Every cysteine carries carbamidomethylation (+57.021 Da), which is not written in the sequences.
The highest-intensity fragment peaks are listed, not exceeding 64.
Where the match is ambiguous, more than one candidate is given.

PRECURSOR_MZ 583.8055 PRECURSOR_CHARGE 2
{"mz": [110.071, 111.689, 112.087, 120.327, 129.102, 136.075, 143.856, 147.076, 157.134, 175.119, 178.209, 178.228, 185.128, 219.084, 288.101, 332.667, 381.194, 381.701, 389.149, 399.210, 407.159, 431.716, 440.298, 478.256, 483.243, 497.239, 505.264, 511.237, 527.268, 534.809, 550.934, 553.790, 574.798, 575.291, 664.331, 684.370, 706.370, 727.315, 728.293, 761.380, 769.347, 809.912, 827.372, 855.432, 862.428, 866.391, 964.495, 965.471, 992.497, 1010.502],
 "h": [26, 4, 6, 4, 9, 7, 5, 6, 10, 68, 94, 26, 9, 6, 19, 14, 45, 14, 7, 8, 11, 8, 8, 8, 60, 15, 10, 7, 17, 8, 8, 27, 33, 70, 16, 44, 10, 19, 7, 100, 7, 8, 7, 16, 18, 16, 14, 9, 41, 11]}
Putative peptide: ALVREDGGGHR, probability 99%
Modifications: none | Bonds covered: 5 of 10 | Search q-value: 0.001 | Neutral mass: 1165.596 Da
Peak assignments: y_1 at 175.12, y_5 at 483.24, y_7 at 727.32, b_2 at 185.13, b_4 at 440.30, b_6 at 684.37, b_9 at 855.43, b_10 at 992.50, y_8-NH3 at 866.39, a_2 at 157.13, a_10 at 964.50, precursor-H2O 2+ at 574.80, precursor-NH3 2+ at 575.29, imm H at 110.07, imm R-NH3 at 112.09

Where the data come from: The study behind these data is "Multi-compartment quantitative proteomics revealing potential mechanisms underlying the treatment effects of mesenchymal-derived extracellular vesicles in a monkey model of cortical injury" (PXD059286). Source organism: Macaca mulatta. Recorded for this sample: material: depleted plasma; health: cortical injury of primary motor cortex; time: 14 days after injury (before second infusion). Protease for the digest: trypsin. Precursors were fragmented using HCD; instrument: Orbitrap Fusion Lumos.